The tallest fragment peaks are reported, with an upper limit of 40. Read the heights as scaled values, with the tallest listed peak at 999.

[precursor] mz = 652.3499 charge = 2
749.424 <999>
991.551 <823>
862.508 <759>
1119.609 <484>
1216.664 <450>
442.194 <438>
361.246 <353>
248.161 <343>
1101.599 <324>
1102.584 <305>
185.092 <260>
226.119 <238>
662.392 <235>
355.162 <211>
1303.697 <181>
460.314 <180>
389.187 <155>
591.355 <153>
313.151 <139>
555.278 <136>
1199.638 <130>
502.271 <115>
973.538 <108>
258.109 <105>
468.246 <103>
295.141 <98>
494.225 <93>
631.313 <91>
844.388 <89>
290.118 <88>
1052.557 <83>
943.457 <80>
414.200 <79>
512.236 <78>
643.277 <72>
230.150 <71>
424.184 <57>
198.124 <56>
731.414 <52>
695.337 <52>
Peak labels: b2 = 185.092, internal PQ-CO = 198.124, internal PQ = 226.119, y2-H2O = 230.150, y2 = 248.161, internal QE = 258.109, internal SAM = 290.118, b3-H2O = 295.141, b3 = 313.151, internal PQE = 355.162, y3 = 361.246, internal SAMV = 389.187, a4 = 414.200, b4-H2O = 424.184, b4 = 442.194, y4 = 460.314, internal PQEI = 468.246, b5 = 555.278, y5 = 591.355, y6 = 662.392, b7-H2O = 695.337, y7-H2O = 731.414, y7 = 749.424, b8 = 844.388, y8 = 862.508, b9 = 943.457, y9-H2O = 973.538, y9 = 991.551, y10-H2O = 1101.599, y10-NH3 = 1102.584, y10 = 1119.609, y11-NH3 = 1199.638, y11 = 1216.664, p = 1303.697
Interpretation: SPQEISAMVLTK (secure)
Mods: none
Molecular formula: C56H98N14O19S
Calculated mass: 1302.6853 Da
Precursor error: -0.1 ppm
Neutral mass: 1302.685 Da
Termini: one end was not made by the enzyme
Order not shown by the fragments: T11-K12

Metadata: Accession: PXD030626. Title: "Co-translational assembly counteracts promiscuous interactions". This one is from Saccharomyces cerevisiae. The study asks whether structural motifs in yeast nucleoporins drive co-translational assembly of nuclear pore subcomplexes. Quantitative mass spectrometry of StrepII-tagged Nsp1 pull-downs compared complex composition between Nup57 wild-type and Nup57 mutant strains (alpha-beta domain deletion and CCS1 chimeras with Nup82). Proteins were cut into peptides with trypsin. The experiment used Orbitrap Fusion Lumos as its mass spectrometer. The peak lists were processed by MaxQuant, which moves fragments of known charge to their 1+ m/z.